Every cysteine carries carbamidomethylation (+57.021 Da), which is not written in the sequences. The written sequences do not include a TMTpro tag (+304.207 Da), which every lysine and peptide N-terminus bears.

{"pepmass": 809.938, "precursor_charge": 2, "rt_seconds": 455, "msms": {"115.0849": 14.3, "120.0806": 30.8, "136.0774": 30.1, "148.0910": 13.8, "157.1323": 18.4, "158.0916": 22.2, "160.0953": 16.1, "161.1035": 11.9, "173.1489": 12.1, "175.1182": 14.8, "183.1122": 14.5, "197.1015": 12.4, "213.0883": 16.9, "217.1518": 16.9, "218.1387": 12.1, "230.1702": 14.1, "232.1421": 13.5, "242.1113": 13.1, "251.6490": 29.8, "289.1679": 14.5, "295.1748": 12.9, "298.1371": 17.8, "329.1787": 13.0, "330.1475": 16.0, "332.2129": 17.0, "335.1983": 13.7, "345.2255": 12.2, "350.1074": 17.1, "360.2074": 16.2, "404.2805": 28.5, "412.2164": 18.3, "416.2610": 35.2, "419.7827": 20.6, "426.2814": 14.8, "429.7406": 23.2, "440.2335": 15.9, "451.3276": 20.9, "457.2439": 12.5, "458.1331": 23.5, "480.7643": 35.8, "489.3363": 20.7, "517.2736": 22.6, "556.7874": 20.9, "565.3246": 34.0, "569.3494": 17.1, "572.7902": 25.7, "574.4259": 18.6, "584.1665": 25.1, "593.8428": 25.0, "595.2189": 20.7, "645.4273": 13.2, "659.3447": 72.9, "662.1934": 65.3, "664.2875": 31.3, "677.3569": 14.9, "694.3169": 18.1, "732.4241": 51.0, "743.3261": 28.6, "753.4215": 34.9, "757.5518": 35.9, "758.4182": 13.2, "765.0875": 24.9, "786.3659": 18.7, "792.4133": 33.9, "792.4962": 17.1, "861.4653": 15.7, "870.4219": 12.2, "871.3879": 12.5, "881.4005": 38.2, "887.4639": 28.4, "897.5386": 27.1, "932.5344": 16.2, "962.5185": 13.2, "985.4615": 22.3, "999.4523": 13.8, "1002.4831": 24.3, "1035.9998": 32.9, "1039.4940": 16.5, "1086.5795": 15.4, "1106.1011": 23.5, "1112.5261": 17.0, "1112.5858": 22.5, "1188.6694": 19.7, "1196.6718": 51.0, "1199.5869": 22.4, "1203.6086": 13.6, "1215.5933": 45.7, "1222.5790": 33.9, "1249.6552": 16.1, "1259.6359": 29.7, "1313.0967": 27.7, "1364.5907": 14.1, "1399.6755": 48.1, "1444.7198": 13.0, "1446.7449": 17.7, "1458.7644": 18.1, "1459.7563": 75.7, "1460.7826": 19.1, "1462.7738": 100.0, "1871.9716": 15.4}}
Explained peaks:
- y1 +R, 175.1182
- y2 +G, 232.1421
- y3 +L, 345.2255
- y4 +A, 416.2610
- y7 +GGE, 659.3447
- y8 +V, 758.4182
- y9 +E, 887.4639
- y10 +D, 1002.4831
- y12 +NV, 1215.5933
- b1 +V, 404.2805
- b4 +NVD, 732.4241
- b5 +E, 861.4653
- b9, 1203.6086
- y1-NH3, 158.0916
- y9-NH3, 870.4219
- y10-NH3, 985.4615
Likeliest peptide: VNVDEVGGEALGR
Match confidence: 99%
Modifications: only the fixed ones
Elemental formula: C62[13C]7H116N18[15N]2O24
Calculated mass: 1617.8647 Da
Explained intensity: 18%
Neutral mass: 1617.861 Da
Order not shown by the fragments: N2-V3, G7-E9

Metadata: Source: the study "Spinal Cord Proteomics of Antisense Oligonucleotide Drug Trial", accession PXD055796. This one is from Homo sapiens. Recorded for this sample: run type: fraction series; material: spinal cord tissue; extract: high-pH reversed-phase peptide fraction; fraction: 49. Protease for the digest: trypsin. The peptide ions were fragmented by HCD; the mass spectrometer was Orbitrap Astral.